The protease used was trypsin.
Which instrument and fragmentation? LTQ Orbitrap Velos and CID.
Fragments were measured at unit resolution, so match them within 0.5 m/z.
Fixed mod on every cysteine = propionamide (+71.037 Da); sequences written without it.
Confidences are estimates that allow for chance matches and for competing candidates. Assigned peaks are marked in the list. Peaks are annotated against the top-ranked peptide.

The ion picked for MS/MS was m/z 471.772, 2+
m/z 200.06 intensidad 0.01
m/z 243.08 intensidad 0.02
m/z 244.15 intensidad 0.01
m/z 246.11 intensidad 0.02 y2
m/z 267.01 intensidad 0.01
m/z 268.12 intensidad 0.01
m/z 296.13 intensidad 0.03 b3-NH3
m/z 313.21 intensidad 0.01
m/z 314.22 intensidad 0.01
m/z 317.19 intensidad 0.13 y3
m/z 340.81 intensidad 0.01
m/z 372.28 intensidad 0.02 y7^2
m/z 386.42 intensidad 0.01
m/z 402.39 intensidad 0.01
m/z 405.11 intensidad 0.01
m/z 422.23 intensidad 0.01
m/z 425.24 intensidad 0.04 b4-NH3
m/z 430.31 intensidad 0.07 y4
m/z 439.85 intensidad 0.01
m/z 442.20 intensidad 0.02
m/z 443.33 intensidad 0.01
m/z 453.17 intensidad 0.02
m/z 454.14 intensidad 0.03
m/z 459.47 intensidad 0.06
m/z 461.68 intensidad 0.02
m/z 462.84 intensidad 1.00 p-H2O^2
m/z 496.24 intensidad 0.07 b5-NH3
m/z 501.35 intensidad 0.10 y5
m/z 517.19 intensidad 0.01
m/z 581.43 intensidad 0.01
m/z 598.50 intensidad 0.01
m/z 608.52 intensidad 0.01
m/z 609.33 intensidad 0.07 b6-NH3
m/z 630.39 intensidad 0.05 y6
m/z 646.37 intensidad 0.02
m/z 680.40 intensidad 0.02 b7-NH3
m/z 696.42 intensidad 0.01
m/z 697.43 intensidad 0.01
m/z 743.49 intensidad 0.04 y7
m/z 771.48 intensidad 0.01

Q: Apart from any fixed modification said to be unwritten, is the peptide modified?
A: Modifications to report: none.

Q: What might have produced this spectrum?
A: {"QALEAIAAR": 0.99}

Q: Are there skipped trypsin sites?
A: Missed sites: 0.

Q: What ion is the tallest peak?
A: The ion at m/z 462.84 is p-H2O^2, corresponding to the whole peptide after loss of water.

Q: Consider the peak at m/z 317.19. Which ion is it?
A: m/z 317.19 corresponds to y3, i.e. the last 3 residues (AAR), charge 1+.

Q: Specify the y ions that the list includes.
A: y2, y3, y4, y5, y6 and y7.